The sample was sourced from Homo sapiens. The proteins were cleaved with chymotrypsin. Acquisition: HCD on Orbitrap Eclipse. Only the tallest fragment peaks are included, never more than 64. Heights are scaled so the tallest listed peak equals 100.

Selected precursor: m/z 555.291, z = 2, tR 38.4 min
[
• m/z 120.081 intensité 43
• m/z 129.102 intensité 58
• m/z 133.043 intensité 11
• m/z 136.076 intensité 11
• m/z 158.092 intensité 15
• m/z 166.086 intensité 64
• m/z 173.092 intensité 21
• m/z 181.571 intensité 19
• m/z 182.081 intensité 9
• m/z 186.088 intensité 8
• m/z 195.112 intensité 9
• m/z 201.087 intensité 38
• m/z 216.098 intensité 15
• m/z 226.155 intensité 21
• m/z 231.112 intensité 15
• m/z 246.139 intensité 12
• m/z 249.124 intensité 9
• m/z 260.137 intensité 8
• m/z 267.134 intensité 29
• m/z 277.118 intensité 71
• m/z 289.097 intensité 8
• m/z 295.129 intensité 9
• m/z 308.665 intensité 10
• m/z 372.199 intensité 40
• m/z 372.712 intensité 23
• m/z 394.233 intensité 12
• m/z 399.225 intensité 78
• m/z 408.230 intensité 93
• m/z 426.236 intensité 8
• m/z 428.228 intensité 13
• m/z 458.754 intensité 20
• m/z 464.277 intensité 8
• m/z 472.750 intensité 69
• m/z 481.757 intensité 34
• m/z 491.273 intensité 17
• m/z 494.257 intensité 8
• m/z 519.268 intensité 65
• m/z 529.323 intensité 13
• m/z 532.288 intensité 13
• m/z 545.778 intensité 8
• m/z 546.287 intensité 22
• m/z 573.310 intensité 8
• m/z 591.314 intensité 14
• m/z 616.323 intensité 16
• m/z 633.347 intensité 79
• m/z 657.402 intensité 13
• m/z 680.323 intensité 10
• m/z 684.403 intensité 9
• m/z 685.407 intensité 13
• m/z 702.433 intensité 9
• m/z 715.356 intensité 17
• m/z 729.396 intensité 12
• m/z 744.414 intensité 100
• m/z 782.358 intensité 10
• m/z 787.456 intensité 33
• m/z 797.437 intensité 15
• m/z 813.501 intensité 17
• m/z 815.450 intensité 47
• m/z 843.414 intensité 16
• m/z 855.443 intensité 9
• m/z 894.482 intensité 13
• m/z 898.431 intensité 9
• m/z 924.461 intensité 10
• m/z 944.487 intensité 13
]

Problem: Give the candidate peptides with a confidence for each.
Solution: SQRFPKAEF, probability 0.99

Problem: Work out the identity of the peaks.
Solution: Imm-F 120.081, y1 166.086, internal AE-28 173.092, internal AE 201.087, b2 216.098, internal PK 226.155, b4(2+) 260.137, y2-18 277.118, y2 295.129, b5(2+) 308.665, b3 372.199, b6(2+) 372.712, b7-18(2+) 399.225, b7(2+) 408.230, internal PKAE 426.236, b8(2+) 472.750, a4 491.273, y4 494.257, b4 519.268, internal RFPK 529.323, parent-18(2+) 546.287, y5 591.314, b5 616.323, b6 744.414, a7 787.456, b7-18 797.437, b7 815.450, y7 894.482, b8 944.487

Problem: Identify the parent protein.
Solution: Albumin (ALB, P02768), residues 244 to 252.

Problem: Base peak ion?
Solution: m/z 744.414: b6, the first 6 residues (SQRFPK), charge 1+.

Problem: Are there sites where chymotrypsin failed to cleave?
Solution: It has none.